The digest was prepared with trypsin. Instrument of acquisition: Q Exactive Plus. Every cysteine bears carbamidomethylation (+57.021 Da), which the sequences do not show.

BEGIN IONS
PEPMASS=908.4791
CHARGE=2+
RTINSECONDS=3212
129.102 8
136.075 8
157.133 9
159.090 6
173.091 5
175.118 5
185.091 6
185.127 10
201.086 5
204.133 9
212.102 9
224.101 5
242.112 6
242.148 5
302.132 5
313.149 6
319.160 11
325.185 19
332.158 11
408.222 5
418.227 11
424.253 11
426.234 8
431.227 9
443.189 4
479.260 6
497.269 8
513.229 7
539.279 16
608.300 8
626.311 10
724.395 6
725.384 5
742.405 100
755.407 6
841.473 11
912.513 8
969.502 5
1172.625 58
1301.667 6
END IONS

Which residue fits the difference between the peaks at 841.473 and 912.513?
A gap of 71.040 fits alanine (A), residue mass 71.037.

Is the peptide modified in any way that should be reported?
No, none.

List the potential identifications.
ALGTTAEPYAVPNIVDGK (confidence 0.99)

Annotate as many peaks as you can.
129.102  y1-H2O
136.075  immonium Y
157.133  a2
173.091  TA internal
185.127  b2
201.086  AE internal
204.133  y2
212.102  PN internal
242.148  b3
302.132  y3-NH3
319.160  y3
325.185  b4-H2O
332.158  PYA internal
418.227  y4
424.253  VPNI internal
426.234  b5-H2O
431.227  PYAV internal
497.269  b6-H2O
539.279  PNIVD internal
626.311  b7-H2O
724.395  y7-H2O
725.384  y7-NH3
742.405  y7
841.473  y8
912.513  y9
1172.625  y11
1301.667  y12

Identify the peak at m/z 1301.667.
Identity of m/z 1301.667: y12 - the last 12 residues (EPYAVPNIVDGK), charge 1+.

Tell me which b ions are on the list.
b2 and b3.

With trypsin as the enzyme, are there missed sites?
None.